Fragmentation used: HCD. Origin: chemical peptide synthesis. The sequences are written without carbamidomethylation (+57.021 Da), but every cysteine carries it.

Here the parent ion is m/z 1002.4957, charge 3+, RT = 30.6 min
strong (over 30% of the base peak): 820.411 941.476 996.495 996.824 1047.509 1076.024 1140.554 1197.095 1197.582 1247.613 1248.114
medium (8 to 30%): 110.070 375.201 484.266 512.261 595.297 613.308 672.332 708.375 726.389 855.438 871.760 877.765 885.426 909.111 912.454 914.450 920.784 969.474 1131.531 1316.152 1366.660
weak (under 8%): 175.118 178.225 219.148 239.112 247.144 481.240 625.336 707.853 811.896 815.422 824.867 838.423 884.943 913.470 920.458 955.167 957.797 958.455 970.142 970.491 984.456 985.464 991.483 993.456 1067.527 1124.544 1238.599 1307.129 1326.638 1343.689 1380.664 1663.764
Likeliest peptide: VFQHTLEGPDLEPQAPASSEEANRVQR, probability 0.99
Precursor mass error: +0.5 ppm
Backbone bonds with an ion: 15 of 26
Measured neutral mass: 3004.465 Da
Order not shown by the fragments: P9-D10, P13-Q14, P16-E20, E21-Q26
Assigned peaks:
- y1, 175.118
- y12, 1343.689
- y12^2, 672.332
- y13^2, 707.853
- y15^2, 820.411
- y16^2, 884.943
- y17^2, 941.476
- y19^2, 1047.509
- y20^2, 1076.024
- y21^2, 1140.554
- y22^2, 1197.095
- y23^2, 1247.613
- y24^2, 1316.152
- y24^3, 877.765
- y26^3, 969.474
- b2, 247.144
- b3, 375.201
- b4, 512.261
- b5, 613.308
- b6, 726.389
- b7, 855.438
- b8, 912.454
- b10, 1124.544
- b12, 1366.660
- b20^2, 1067.527
- y12-17, 1326.638
- y15-17^2, 811.896
- y21-18^2, 1131.531
- y23-18^2, 1238.599
- y24-18^2, 1307.129
- b5-18, 595.297
- b6-18, 708.375
- b7-17, 838.423
- b9-18, 991.483
- a2, 219.148
- a4, 484.266
- p-18^3, 996.495
- p-17^3, 996.824
- int. HT, 239.112
- int. HTLE, 481.240
- imm. H, 110.070
- y23^2 13C, 1248.114